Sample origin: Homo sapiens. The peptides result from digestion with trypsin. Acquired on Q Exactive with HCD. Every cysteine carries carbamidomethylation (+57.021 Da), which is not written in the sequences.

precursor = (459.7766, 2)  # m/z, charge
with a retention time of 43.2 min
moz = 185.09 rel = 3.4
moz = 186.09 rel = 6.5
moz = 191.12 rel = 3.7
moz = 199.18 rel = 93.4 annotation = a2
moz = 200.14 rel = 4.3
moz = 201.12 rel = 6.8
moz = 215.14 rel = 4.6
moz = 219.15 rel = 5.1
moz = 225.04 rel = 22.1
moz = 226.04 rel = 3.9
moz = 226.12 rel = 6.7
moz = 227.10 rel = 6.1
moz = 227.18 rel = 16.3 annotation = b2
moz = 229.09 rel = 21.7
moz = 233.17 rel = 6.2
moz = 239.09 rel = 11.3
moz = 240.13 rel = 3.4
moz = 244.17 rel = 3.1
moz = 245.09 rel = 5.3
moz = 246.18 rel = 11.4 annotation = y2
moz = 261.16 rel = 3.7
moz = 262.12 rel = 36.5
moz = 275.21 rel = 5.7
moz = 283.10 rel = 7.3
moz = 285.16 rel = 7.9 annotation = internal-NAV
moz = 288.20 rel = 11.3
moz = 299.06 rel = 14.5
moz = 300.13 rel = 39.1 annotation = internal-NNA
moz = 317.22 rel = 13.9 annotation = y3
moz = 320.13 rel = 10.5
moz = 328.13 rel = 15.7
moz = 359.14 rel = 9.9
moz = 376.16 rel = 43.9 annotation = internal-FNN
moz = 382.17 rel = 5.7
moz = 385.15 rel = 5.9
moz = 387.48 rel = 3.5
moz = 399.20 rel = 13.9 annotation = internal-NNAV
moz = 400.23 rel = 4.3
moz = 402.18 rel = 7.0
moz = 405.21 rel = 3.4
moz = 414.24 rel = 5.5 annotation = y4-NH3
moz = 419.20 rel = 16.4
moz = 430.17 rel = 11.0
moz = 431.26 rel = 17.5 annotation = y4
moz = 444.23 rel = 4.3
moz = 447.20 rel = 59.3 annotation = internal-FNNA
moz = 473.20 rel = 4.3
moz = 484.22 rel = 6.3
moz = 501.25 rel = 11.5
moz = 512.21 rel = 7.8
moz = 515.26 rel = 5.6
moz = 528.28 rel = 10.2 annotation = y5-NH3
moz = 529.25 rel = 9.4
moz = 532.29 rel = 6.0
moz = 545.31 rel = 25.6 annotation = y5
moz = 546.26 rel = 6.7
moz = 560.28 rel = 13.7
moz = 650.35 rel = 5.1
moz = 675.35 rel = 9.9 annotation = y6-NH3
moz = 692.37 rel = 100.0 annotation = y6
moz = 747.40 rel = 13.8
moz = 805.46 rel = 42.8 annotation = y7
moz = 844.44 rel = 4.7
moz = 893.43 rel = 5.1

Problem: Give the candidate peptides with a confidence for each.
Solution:
* ILFNNAVK (near certain)

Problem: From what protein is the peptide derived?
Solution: Asparagine synthetase [glutamine-hydrolyzing] (ASNS, P08243), residues 237 to 244.

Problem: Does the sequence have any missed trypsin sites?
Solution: No missed sites.

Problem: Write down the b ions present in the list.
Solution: b2.